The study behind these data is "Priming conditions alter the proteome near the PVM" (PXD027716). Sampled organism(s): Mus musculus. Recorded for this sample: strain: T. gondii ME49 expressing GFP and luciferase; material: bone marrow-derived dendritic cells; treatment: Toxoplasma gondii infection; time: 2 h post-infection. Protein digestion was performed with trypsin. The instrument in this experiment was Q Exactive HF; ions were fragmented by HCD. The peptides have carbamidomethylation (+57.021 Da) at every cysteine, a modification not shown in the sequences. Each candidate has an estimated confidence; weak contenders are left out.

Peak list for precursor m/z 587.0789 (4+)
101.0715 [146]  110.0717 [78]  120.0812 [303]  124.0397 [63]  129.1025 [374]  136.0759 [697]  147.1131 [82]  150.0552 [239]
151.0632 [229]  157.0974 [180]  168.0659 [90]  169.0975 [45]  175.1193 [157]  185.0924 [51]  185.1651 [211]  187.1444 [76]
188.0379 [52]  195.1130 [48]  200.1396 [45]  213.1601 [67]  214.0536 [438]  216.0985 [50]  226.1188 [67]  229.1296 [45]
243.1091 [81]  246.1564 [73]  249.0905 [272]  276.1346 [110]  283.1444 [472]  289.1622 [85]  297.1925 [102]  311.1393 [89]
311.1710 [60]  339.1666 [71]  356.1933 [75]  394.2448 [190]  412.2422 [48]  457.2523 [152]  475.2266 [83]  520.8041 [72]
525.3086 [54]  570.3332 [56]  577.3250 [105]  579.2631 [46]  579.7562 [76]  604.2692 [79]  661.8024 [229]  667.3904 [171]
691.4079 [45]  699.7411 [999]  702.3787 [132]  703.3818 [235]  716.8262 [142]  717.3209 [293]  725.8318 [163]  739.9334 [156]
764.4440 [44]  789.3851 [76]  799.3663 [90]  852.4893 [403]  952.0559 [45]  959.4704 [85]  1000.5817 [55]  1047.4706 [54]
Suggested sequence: TM[Oxidation]PPAKPQPPARPPPPVLPANR
Reliability: probable
Modifications: oxidation on M2; Chemical formula: C106H173N31O27S; Monoisotopic mass: 2344.2838 Da; Mass error: +1.2 ppm; Cleavages seen: 10 of 21; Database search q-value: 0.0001; Protein match: Programmed cell death 6-interacting protein (Pdcd6ip, Q9WU78); Organism: Mus musculus; Precursor neutral mass: 2344.286 Da; Order not shown by the fragments: T1-M2, A5-K6, P7-Q8, P10-V17, P19-A20
Peak labels: imm(Q) (101.0715), y1+ (175.1193), b2-CH4SO+ (185.0924), y4++ (229.1296), b2+ (249.0905), y2+ (289.1622), internal PAK (297.1925), internal PPAK (394.2448), y4+ (457.2523), y5+ (570.3332), y19+++ (667.3904), y13++ (691.4079), y20+++ (699.7411), y14++ (739.9334), y16++ (852.4893), y18++ (952.0559), y19++ (1000.5817)
Probable second peptide in the scan: YFQFQEEGKEGENR (3+), giving b2+ (311.1393), y4+ (475.2266), y5+ (604.2692), y7+ (789.3851), y9+ (1047.4706)